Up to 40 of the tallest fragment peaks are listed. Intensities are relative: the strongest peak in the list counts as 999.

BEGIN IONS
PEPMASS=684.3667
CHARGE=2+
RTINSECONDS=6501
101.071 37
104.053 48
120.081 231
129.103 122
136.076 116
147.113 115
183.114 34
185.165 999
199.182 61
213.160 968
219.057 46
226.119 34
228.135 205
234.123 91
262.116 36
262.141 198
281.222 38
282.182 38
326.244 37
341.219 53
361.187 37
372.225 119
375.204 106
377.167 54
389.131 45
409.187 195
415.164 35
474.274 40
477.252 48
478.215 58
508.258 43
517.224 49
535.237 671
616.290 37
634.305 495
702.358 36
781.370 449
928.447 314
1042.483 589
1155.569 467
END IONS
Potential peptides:
#1 VLINFFVGTDDK	almost certain
Modifications: none; Chemical formula: C64H98N14O19; Calculated mass: 1366.7133 Da; Precursor mass error: +4.1 ppm; Cleavages seen: 10 of 11; Species: Mus musculus; Order taken from the database: V1-L2
Ions assigned: imm F at 120.08, y1-H2O at 129.10, y1 at 147.11, a2 at 185.17, b2 at 213.16, internal-IN at 228.14, y2 at 262.14, b3 at 326.24, internal-LIN at 341.22, internal-INF at 375.20, y3 at 377.17, internal-GTDD at 389.13, internal-NFF at 409.19, y4 at 478.22, internal-NFFV at 508.26, y5-H2O at 517.22, y5 at 535.24, y6-H2O at 616.29, y6 at 634.31, y7 at 781.37, y8 at 928.45, y9 at 1042.48, y10 at 1155.57

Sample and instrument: Sample from Mus musculus. Recorded for this sample: strain: RENCA; tumor type: renal cancer; extract: membrane-enriched fraction. Proteolysis was carried out with trypsin. The mass spectrometer used was Q Exactive, with HCD as the fragmentation method.